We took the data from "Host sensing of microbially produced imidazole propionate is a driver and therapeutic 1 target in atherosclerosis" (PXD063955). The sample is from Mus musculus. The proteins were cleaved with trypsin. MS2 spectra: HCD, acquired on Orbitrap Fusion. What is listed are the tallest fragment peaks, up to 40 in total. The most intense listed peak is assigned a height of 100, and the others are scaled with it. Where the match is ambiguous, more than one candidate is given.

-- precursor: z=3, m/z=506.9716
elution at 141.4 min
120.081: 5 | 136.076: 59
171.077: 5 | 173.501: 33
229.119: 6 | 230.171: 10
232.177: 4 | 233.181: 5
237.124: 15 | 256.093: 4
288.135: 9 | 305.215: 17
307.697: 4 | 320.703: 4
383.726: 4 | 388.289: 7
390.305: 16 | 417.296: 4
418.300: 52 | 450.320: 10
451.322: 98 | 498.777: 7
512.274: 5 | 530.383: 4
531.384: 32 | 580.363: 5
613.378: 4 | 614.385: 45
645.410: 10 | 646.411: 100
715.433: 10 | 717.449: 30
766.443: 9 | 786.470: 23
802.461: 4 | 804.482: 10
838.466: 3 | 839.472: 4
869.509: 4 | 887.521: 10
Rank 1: [TMTpro]-LLDASTYK[TMTpro]
Confidence in the match: 99%
Modifications: a TMTpro tag on the N-terminus and a TMTpro tag on K8
Calculated monoisotopic mass: 1517.8950 Da
Bonds covered: 7 of 7
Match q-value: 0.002
Organism: Mus musculus
Neutral mass: 1517.893 Da
Order not fixed by the main ion series: none
Identified fragments: b3+ (646.411), y1+ (451.322), imm(Y) (136.076), b1+ (418.300), y2+ (614.385), b2+ (531.384), b4+ (717.449), b5-H2O+ (786.470), tag ion (305.215), a1+ (390.305), b6-H2O+ (887.521), b5+ (804.482), y3+ (715.433), internal LD (229.119), y2++ (307.697), y4+ (802.461)